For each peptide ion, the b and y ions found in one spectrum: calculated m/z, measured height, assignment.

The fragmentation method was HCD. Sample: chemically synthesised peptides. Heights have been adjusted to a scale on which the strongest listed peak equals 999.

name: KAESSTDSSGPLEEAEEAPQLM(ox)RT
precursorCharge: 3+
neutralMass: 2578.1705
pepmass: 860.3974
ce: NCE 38
data:
  200.139: 54  # b2
  276.167: 254  # y2
  329.182: 145  # b3
  360.164: 18  # b7^2
  381.202: 400  # y6^2
  416.214: 91  # b4
  423.202: 182  # y3
  475.707: 36  # b10^2
  503.246: 91  # b5
  524.233: 182  # b11^2
  536.286: 218  # y4
  580.775: 73  # b12^2
  581.282: 18  # y10^2
  604.294: 91  # b6
  645.296: 91  # b13^2
  645.803: 36  # y11^2
  664.345: 164  # y5
  709.818: 54  # b14^2
  710.325: 36  # y12^2
  719.321: 291  # b7
  761.397: 999  # y6
  806.353: 109  # b8
  815.393: 18  # y14^2
  832.435: 327  # y7
  874.379: 18  # b17^2
  893.385: 109  # b9
  950.406: 745  # b10
  961.477: 218  # y8
  1047.459: 36  # b11
  1090.520: 109  # y9
  1160.543: 182  # b12
  1161.557: 145  # y10
  1289.586: 54  # b13
  1290.599: 73  # y11
  1418.628: 18  # b14

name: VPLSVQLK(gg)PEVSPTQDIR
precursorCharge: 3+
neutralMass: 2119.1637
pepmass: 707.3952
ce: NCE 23
data:
  175.119: 30  # y1
  197.128: 130  # b2
  288.203: 519  # y2
  310.213: 80  # b3
  365.198: 200  # y6^2
  397.245: 100  # b4
  403.230: 20  # y3
  408.714: 110  # y7^2
  458.248: 20  # y8^2
  490.300: 240  # b8^2
  496.313: 120  # b5
  531.289: 30  # y4
  538.827: 40  # b9^2
  571.296: 999  # y10^2
  603.348: 230  # b10^2
  624.372: 190  # b6
  632.336: 50  # y5
  652.882: 490  # b11^2
  692.365: 250  # y11^2
  696.398: 380  # b12^2
  729.389: 859  # y6
  737.456: 340  # b7
  748.907: 80  # y12^2
  795.448: 10  # b14^2
  812.936: 100  # y13^2
  816.421: 829  # y7
  859.478: 10  # b15^2
  862.471: 60  # y14^2
  905.987: 110  # y15^2
  915.489: 280  # y8
  916.991: 230  # b16^2
  962.529: 150  # y16^2
  979.594: 480  # b8
  1011.055: 60  # y17^2
  1044.532: 60  # y9
  1141.585: 769  # y10
  1205.689: 30  # b10
  1304.757: 20  # b11
  1383.723: 10  # y11
  1391.789: 40  # b12

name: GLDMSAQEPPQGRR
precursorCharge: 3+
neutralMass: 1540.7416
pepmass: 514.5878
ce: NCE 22
data:
  171.113: 130  # b2
  286.140: 130  # b3
  355.706: 50  # y6^2
  417.180: 10  # b4
  420.228: 20  # y7^2
  484.257: 60  # y8^2
  504.212: 20  # b5
  519.776: 150  # y9^2
  563.292: 400  # y10^2
  628.812: 260  # y11^2
  686.325: 999  # y12^2

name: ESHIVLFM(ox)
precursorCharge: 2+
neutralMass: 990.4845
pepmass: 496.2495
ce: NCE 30
data:
  166.053: 999  # y1
  313.122: 460  # y2
  354.141: 230  # b3
  426.206: 40  # y3
  467.225: 290  # b4
  566.293: 400  # b5
  679.377: 350  # b6
  826.446: 120  # b7

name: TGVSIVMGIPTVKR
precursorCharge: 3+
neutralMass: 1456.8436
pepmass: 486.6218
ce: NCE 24
data:
  159.076: 180  # b2
  175.119: 20  # y1
  258.145: 140  # b3
  300.695: 280  # y5^2
  345.177: 40  # b4
  357.237: 20  # y6^2
  385.748: 50  # y7^2
  402.282: 10  # y3
  451.268: 180  # y8^2
  458.261: 30  # b5
  500.802: 360  # y9^2
  503.330: 30  # y4
  557.344: 210  # y10^2
  600.383: 689  # y5
  600.860: 999  # y11^2
  650.394: 240  # y12^2
  678.905: 200  # y13^2
  713.467: 30  # y6
  745.391: 50  # b8
  770.488: 210  # y7
  901.529: 170  # y8
  1000.597: 70  # y9

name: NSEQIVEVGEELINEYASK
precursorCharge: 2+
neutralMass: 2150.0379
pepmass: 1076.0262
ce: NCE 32
data:
  147.113: 90  # y1
  202.082: 589  # b2
  234.145: 240  # y2
  305.182: 250  # y3
  331.125: 519  # b3
  459.183: 999  # b4
  468.245: 420  # y4
  572.267: 579  # b5
  597.288: 240  # y5
  598.296: 50  # y10^2
  671.336: 210  # b6
  711.331: 759  # y6
  800.378: 140  # b7
  824.415: 290  # y7
  899.447: 70  # b8
  937.499: 200  # y8
  956.468: 20  # b9
  1066.542: 120  # y9
  1195.584: 120  # y10
  1214.554: 20  # b11
  1252.606: 869  # y11
  1351.674: 320  # y12
  1480.717: 370  # y13
  1579.785: 360  # y14
  1692.869: 80  # y15
  1820.928: 20  # y16

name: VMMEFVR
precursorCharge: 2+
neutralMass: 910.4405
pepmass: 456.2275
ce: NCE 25
data:
  175.119: 60  # y1
  231.116: 180  # b2
  341.173: 30  # y5^2
  406.693: 30  # y6^2
  421.256: 80  # y3
  550.298: 200  # y4
  681.339: 999  # y5
  812.379: 270  # y6

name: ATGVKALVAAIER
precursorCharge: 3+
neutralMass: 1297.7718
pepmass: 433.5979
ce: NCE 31
data:
  173.092: 150  # b2
  175.119: 250  # y1
  209.126: 40  # y3^2
  230.114: 20  # b3
  244.645: 20  # y4^2
  280.164: 20  # y5^2
  304.162: 270  # y2
  329.182: 50  # b4
  417.246: 470  # y3
  457.277: 70  # b5
  485.806: 100  # y9^2
  488.283: 699  # y4
  528.314: 210  # b6
  559.320: 999  # y5
  614.375: 40  # y12^2
  641.398: 430  # b7
  658.388: 180  # y6
  740.466: 140  # b8
  771.472: 160  # y7
  811.504: 40  # b9
  842.509: 210  # y8
  970.604: 40  # y9

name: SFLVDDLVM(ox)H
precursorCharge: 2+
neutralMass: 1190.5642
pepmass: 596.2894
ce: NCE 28
data:
  156.077: 70  # y1
  235.108: 999  # b2
  303.112: 240  # y2
  348.192: 659  # b3
  402.181: 120  # y3
  422.697: 20  # y7^2
  447.260: 60  # b4
  479.239: 100  # y8^2
  515.265: 80  # y4
  552.773: 20  # y9^2
  630.292: 140  # y5
  745.319: 629  # y6
  844.387: 490  # y7
  957.471: 330  # y8

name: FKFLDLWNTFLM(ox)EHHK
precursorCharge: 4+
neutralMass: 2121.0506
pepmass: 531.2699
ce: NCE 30
data:
  147.113: 180  # y1
  276.171: 200  # b2
  284.172: 260  # y2
  326.179: 60  # b5^2
  405.700: 210  # y6^2
  423.239: 60  # b3
  475.760: 80  # b7^2
  479.234: 430  # y7^2
  529.758: 589  # y8^2
  536.323: 160  # b4
  550.273: 80  # y4
  586.779: 999  # y9^2
  651.350: 759  # b5
  679.819: 529  # y10^2
  697.309: 220  # y5
  764.434: 589  # b6
  810.393: 360  # y6
  957.461: 250  # y7
  1058.509: 60  # y8

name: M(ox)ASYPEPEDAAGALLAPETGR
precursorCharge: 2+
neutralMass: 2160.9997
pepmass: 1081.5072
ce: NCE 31
data:
  219.080: 579  # b2
  306.112: 200  # b3
  333.188: 110  # y3
  469.175: 50  # b4
  559.283: 679  # y5
  630.321: 430  # y6
  734.376: 290  # y15^2
  743.405: 170  # y7
  847.423: 140  # y17^2
  856.489: 190  # y8
  927.526: 40  # y9
  928.955: 130  # y18^2
  984.547: 280  # y10
  1055.584: 150  # y11
  1126.621: 330  # y12
  1241.648: 160  # y13
  1467.744: 919  # y15
  1596.786: 60  # y16
  1693.839: 999  # y17
  1856.902: 50  # y18

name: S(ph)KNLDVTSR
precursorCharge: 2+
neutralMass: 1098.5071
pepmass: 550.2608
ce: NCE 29
data:
  175.119: 70  # y1
  262.151: 30  # y2
  296.101: 20  # b2
  363.199: 110  # y3
  402.714: 10  # y7^2
  462.267: 270  # y4
  466.762: 50  # y8^2
  577.294: 380  # y5
  690.378: 939  # y6
  804.421: 999  # y7